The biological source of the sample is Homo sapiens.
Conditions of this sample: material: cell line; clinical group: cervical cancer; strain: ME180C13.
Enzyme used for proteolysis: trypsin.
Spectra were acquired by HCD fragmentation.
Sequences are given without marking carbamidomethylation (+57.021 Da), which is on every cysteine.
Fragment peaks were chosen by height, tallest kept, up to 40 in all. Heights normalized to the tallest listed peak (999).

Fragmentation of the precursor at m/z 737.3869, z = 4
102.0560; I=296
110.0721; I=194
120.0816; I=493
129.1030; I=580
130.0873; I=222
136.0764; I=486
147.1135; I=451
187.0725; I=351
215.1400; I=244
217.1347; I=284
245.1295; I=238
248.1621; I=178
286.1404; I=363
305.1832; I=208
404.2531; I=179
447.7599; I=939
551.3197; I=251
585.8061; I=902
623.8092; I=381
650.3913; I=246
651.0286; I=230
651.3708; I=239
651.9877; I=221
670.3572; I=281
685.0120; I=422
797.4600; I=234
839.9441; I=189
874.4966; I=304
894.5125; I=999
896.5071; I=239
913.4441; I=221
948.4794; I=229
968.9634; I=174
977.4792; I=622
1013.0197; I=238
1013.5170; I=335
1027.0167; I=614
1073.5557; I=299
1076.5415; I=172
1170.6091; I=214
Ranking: {"VRIEGDNENKLPREDGMVPFVFVGTK": "90%"}
Theoretical neutral mass: 2945.5069 Da
Share of listed intensity explained: 66%
Protein: RNA-binding protein FXR1 (FXR1, P51114)
Protein's organism: Homo sapiens
Observed mass: 2945.518 Da
Fragment matches: 102.06 -> imm. E, 120.08 -> imm. F, 129.10 -> y1-H2O, 130.09 -> y1-NH3, 147.11 -> y1, 187.07 -> int(EG), 217.13 -> int(PF-CO), 245.13 -> int(PF), 248.16 -> y2, 305.18 -> y3, 404.25 -> y4, 447.76 -> y8(2+), 551.32 -> y5, 650.39 -> y6, 651.99 -> b17(3+), 670.36 -> b6, 685.01 -> b18(3+), 797.46 -> y7, 839.94 -> y15(2+), 894.51 -> y8, 913.44 -> b8, 968.96 -> b17-NH3(2+), 977.48 -> b17(2+), 1027.02 -> b18(2+), 1073.56 -> y19-NH3(2+)